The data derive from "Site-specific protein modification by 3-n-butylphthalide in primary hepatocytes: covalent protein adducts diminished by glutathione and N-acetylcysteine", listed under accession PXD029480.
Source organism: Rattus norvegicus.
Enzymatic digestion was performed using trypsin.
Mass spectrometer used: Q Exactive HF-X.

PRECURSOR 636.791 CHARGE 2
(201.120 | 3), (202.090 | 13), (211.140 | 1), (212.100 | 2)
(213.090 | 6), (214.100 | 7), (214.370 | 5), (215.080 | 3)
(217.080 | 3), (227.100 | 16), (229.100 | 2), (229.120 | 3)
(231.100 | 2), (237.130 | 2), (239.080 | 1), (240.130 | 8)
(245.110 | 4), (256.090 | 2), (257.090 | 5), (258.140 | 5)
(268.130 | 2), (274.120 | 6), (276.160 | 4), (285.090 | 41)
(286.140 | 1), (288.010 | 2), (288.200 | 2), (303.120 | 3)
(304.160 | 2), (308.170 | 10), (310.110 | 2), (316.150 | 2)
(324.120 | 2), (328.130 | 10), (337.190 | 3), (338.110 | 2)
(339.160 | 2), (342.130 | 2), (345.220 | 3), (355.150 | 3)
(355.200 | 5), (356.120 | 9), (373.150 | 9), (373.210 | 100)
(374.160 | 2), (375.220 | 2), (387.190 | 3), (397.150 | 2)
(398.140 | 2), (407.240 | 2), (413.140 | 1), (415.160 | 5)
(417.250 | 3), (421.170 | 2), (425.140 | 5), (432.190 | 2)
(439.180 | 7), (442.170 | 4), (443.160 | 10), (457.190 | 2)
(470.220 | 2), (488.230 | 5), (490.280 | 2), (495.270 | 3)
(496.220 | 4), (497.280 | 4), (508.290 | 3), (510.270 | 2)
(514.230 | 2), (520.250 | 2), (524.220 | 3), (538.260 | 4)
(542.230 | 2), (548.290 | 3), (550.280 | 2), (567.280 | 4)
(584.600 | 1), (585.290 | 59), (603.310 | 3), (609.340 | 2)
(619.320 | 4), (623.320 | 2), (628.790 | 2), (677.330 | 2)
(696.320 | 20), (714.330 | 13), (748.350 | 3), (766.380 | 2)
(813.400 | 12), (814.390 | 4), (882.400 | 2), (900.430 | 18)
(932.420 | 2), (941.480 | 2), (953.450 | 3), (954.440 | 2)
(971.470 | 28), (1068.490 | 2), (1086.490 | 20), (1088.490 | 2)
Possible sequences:
1. WDASVEPDPEK	0.99
Formula: C56H81N13O21
Share of listed intensity explained: 54%
Backbone bonds with an ion: 9 of 10
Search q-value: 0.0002
Taxon: Rattus norvegicus
Neutral mass: 1271.567 Da
Termini: one end was not made by the enzyme
Ions assigned: 373.210 (y3), 585.290 (y5), 971.470 (y9), 696.320 (y6-H2O), 1086.490 (y10), 900.430 (y8), 714.330 (y6), 813.400 (y7), 373.150 (b3), 439.180 (int EPDP), 274.120 (a2), 258.140 (y2-H2O), 488.230 (y4), 355.200 (y3-H2O), 276.160 (y2), 567.280 (y5-H2O), 442.170 (b4-H2O), 953.450 (y9-H2O), 229.120 (int VE), 387.190 (int ASVE), 342.130 (int EPD), 1068.490 (y10-H2O), 324.120 (int EPD-H2O), 316.150 (int SVE), 470.220 (y4-H2O), 954.440 (y9-NH3)